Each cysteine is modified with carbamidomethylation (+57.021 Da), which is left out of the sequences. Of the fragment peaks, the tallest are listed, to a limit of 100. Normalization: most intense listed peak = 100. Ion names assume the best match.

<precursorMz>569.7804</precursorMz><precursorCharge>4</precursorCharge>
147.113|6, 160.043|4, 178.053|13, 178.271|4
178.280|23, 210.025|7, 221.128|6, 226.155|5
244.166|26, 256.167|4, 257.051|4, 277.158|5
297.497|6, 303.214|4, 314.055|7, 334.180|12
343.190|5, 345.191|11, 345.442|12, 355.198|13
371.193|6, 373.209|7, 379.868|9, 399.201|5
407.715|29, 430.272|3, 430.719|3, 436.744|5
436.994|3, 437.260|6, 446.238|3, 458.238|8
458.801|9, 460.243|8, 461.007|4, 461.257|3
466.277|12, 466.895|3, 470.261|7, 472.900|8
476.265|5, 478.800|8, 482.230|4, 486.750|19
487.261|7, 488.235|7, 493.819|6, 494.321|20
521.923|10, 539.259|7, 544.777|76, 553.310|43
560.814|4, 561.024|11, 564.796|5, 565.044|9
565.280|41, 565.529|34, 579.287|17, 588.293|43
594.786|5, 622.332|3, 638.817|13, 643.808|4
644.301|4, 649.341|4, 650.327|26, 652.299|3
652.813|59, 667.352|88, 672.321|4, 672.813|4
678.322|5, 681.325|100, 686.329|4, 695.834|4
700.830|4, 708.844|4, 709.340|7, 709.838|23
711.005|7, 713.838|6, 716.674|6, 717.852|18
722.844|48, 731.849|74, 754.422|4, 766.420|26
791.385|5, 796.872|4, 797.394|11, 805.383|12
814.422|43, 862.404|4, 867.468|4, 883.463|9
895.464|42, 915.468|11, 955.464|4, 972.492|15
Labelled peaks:
y1 +K: 147.113
y2 +R: 303.214
y3 +Y: 466.277
y4 +S: 553.310
y4(2+): 277.158
y5 +N: 667.352
y5(2+): 334.180
y6 +F: 814.422
y6(2+): 407.715
y7 +T: 915.468
y7(2+): 458.238
y8 +G: 972.492
y8(2+): 486.750
y10(2+) +SE: 594.786
y11(2+) +D: 652.299
y12(2+) +L: 708.844
y12(3+): 472.900
b8(2+): 430.719
b9(2+) +L: 487.261
b10(2+) +D: 544.777
b11(2+) +S: 588.293
b12(2+) +E: 652.813
b13(2+) +G: 681.325
b14(2+) +T: 731.849
b14(3+): 488.235
b15(2+) +F: 805.383
b16(2+) +N: 862.404
y5-H2O: 649.341
y6-NH3: 797.394
y6-NH3(2+): 399.201
y8-NH3: 955.464
b7-H2O(2+): 371.193
b11-H2O(2+): 579.287
b12-H2O(2+): 643.808
b12-NH3(2+): 644.301
b13-H2O(2+): 672.321
b13-NH3(2+): 672.813
b14-H2O(2+): 722.844
b15-NH3(2+): 796.872
precursor-H2O(4+): 565.280
precursor-NH3(4+): 565.529
RTS internal: 345.191
Assignment: NGRRTSSTLDSEGTFNSYRK
Match confidence: confident
Runners-up: none found
Calculated mass: 2275.0941 Da; Explained intensity: 64%; Cleavages seen: 12 of 19; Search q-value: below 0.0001; Organism: Homo sapiens; Precursor neutral mass: 2275.092 Da

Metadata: The study's record names Homo sapiens and Mus musculus. The protease here was trypsin. Spectra were acquired by HCD fragmentation; the instrument was Orbitrap Fusion Lumos.